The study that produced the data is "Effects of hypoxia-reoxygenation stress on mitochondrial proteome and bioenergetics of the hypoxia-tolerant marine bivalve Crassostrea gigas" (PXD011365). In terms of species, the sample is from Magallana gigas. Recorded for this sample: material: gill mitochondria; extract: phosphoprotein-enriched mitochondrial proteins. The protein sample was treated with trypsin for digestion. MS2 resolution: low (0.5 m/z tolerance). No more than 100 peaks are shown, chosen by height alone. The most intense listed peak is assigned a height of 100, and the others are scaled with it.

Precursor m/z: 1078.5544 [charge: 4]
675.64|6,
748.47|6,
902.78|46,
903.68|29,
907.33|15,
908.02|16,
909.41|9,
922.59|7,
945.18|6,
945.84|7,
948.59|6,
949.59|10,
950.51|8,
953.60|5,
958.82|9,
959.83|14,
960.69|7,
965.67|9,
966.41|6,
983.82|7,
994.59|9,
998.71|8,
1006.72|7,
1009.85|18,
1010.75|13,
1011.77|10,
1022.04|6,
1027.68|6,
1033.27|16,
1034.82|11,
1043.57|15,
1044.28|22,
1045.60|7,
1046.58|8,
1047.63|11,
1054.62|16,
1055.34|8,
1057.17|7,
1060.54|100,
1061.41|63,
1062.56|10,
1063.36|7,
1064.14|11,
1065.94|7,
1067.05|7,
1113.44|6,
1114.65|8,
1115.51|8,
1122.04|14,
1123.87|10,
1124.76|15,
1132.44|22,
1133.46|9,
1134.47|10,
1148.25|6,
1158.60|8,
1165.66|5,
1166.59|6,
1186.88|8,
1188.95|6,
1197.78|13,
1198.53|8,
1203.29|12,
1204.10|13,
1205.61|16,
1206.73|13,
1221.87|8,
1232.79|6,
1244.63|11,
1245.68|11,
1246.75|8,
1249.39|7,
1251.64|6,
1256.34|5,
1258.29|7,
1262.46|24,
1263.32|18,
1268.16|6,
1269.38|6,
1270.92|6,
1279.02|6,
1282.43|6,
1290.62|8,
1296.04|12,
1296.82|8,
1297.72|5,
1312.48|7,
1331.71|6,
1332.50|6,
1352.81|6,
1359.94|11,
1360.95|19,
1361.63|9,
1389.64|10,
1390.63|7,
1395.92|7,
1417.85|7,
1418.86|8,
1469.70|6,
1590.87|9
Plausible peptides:
#1 VNIYDVNDQAPTFNPVNYEVTIPEDIPN[+0.9840]KTPLPNLSLR (35%)
#2 VNIYDVNDQAPTFNPVNYEVTIPEDIPNKTPLPN[+0.9840]LSLR (15%)
#3 VNIYDVNDQAPTFNPVNYEVTIPEDIPNKTPLPNLSLR at M+1 (10%)
#4 VNIYDVNDQAPTFNPVN[+0.9840]YEVTIPEDIPNKTPLPNLSLR (10%)
Measured neutral mass: 4310.188 Da
Peak assignments for the leading candidate: 902.78 y16++, 909.41 y8, 994.59 y26+++, 1060.54 y28+++, 1132.44 b10, 1133.46 b10 13C, 1197.78 b21++, 1205.61 y21++, 1262.46 y22++, 1417.85 y25++